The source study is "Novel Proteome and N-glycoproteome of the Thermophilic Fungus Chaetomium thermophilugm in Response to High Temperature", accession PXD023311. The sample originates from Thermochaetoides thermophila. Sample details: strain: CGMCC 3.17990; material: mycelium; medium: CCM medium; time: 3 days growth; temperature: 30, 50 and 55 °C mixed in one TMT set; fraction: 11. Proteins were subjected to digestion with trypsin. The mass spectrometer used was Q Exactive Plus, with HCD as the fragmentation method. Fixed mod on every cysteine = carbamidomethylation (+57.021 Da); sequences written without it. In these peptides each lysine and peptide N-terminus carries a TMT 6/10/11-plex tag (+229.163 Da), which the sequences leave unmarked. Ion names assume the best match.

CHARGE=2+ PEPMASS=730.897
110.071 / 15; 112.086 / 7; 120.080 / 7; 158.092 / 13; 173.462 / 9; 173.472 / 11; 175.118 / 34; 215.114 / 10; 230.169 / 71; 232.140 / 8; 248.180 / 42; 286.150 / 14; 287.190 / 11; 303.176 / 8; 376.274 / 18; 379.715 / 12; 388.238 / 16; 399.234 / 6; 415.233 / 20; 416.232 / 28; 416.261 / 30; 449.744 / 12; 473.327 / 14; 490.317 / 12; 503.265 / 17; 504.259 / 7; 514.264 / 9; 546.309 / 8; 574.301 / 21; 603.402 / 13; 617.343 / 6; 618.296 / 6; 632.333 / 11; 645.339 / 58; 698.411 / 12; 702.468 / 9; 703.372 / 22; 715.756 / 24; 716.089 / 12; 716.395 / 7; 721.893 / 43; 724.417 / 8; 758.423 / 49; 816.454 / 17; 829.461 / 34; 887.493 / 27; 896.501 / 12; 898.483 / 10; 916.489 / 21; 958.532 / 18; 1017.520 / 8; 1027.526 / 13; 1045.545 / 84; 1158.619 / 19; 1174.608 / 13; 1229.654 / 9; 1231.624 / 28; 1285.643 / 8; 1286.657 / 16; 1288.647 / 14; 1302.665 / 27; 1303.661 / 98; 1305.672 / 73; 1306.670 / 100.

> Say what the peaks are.
y1 +R at 175.118, y2 +G at 232.140, y3 +A at 303.176, y4 +L at 416.261, y6 +SE at 632.333, y7 +A at 703.372, y8 +I at 816.454, y9 +A at 887.493, y10 +A at 958.532, y12 +ES at 1174.608, b1 +G at 287.190, b2 +E at 416.232, b3 +S at 503.265, b4 +A at 574.301, b5 +A at 645.339, b6 +I at 758.423, b7 +A at 829.461, b8 +S at 916.489, b10 +EL at 1158.619, b11 +A at 1229.654, y1-NH3 at 158.092, y2-NH3 at 215.114, y3-NH3 at 286.150, y4-NH3 at 399.234, b8-H2O at 898.483, b9-H2O at 1027.526, a2 at 388.238, a4 at 546.309, a5 at 617.343, p-H2O^2+ at 721.893, imm. R-NH3 at 112.086, tag ion at 230.169

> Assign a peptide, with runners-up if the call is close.
GESAAIASELAGR
How sure: confident

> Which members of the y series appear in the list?
y1, y2, y3, y4, y6, y7, y8, y9, y10 and y12.